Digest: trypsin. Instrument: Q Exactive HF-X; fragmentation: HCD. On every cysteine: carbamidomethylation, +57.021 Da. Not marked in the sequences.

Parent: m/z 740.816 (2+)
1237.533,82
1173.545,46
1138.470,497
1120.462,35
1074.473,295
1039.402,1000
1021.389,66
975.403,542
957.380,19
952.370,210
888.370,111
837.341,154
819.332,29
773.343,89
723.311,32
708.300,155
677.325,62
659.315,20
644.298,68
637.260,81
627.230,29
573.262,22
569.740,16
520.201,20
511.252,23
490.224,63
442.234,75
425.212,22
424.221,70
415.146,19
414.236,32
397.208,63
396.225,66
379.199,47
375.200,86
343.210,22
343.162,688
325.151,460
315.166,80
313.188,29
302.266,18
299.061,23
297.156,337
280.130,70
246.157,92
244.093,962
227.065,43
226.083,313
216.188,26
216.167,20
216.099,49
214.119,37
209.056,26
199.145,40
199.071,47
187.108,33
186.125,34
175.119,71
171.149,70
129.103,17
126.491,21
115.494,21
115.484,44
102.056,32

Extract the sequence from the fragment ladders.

The neutral mass of the precursor (m/z 740.816, 2+) is 1479.617 Da.

From the C-terminus, the y series, with water plus one proton (19.018) as its origin:
y1 175.119: +156.101 = R
y2 246.157: +71.038 = A
y3 375.200: +129.043 = E
y4 490.224: +115.024 = D
y5 637.260: +147.036 = M(+15.99)
y6 708.300: +71.040 = A
y7 837.341: +129.041 = E
y8 952.370: +115.029 = D
y9 1039.402: +87.032 = S
y10 1138.470: +99.068 = V
y11 1237.533: +99.063 = V
Final y -> MH+: 243.09 = perhaps D + Q, or E + N, or G + W (order unknown)

b series read N-terminus first; origin at a proton (1.007):
b2 244.093: +243.086 = perhaps D + Q, or E + N, or G + W (order unknown)
b3 343.162: +99.069 = V
b4 442.234: +99.072 = V

Combined: [243.086 Da]VVSDEAM(+15.99)DEAR. These steps give only the mass of each gap.

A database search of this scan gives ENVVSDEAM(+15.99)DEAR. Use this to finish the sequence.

243.086 = EN (calculated 243.086)
Peptide mass: 1479.615 Da (calculated).

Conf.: 0.99
Assignments: 1039.402 -> y9, 244.093 -> b2, 343.162 -> b3, 975.403 -> y9-CH4SO, 1138.470 -> y10, 325.151 -> b3-H2O, 226.083 -> b2-H2O, 1074.473 -> y10-CH4SO, 952.370 -> y8, 708.300 -> y6, 837.341 -> y7, 888.370 -> y8-CH4SO, 246.157 -> y2, 773.343 -> y7-CH4SO, 375.200 -> y3, 1237.533 -> y11, 637.260 -> y5, 315.166 -> a3, 442.234 -> b4, 175.119 -> y1, 171.149 -> int. VV-CO, 424.221 -> b4-H2O, 644.298 -> y6-CH4SO, 1021.389 -> y9-H2O, 490.224 -> y4, 216.099 -> a2, 1173.545 -> y11-CH4SO, 227.065 -> b2-NH3, 199.145 -> int. VV, 214.119 -> int. NV, 1120.462 -> y10-H2O, 186.125 -> int. NV-CO, 187.108 -> int. VS, 102.056 -> a1, 414.236 -> a4, 313.188 -> int. NVV, 819.332 -> y7-H2O, 511.252 -> b5-H2O, 573.262 -> y5-CH4SO, 520.201 -> y9++, 569.740 -> y10++